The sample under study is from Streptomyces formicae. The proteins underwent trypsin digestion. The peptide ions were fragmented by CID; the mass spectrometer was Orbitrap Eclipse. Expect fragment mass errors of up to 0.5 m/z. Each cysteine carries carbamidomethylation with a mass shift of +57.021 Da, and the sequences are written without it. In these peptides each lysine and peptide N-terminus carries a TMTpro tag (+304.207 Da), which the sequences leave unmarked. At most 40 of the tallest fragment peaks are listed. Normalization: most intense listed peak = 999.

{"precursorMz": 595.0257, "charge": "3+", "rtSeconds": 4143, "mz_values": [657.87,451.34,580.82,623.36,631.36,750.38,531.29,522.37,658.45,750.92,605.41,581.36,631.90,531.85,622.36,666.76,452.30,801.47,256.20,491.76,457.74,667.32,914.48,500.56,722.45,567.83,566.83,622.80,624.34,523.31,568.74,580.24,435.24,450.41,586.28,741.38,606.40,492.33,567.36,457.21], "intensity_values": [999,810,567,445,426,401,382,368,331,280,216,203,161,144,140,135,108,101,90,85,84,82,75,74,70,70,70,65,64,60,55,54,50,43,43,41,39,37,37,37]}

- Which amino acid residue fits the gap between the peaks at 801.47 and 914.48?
  The two peaks differ by 113.01; this matches leucine or isoleucine (L/I), residue mass 113.08.

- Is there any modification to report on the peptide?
  Yes, oxidation on M7.

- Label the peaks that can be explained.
  451.34 → y1
522.37 → y2
623.36 → y3
722.45 → y4
435.24 → y5++
491.76 → y6++
801.47 → b5
914.48 → b6
457.74 → b6++
531.29 → b7++
580.82 → b8++
631.36 → b9++
666.76 → b10++
622.36 → b9-H2O++
657.87 → b10-H2O++
605.41 → b3 or y3-H2O
452.30 → y1 13C
523.31 → y2 13C
624.34 → y3 13C

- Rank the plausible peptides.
  * SNVPVIM[Oxidation]VTAK (near certain)

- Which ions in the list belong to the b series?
  b5, b6, b7, b8, b9 and b10.

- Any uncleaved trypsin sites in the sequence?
  Zero missed sites.

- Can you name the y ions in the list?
  y1, y2, y3, y4, y5 and y6.